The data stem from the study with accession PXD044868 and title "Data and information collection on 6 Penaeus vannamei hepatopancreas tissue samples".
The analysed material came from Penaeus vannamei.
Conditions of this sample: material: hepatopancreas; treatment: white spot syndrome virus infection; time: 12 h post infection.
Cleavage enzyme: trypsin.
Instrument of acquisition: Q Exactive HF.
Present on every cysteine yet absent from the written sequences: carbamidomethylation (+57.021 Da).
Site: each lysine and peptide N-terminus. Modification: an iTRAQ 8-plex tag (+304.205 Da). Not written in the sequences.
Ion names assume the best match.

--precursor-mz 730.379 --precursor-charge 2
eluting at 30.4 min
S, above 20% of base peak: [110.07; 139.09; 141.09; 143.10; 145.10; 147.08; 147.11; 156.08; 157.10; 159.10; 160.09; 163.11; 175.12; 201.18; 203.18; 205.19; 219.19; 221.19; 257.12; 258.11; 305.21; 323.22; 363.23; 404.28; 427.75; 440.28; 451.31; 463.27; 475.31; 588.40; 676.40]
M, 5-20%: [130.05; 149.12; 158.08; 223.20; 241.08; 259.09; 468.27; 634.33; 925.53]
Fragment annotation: 147.08 -> y1, 404.28 -> b1, 475.31 -> b2, 588.40 -> b3, 427.75 -> b5²⁺, 925.53 -> b6, 463.27 -> b6²⁺, 130.05 -> y1-NH3, 257.12 -> y2-H2O, 258.11 -> y2-NH3, 110.07 -> Imm-H, 305.21 -> whole tag
Likeliest peptide: VAIHEAMEQQ, probability 99%
Chemical formula: C55[13C]7H102N17[15N]O20S
Calculated monoisotopic mass: 1458.7444 Da
Explained intensity: 38%
Cleavages seen: 6 of 9
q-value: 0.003
Cleavage: one end was not made by the enzyme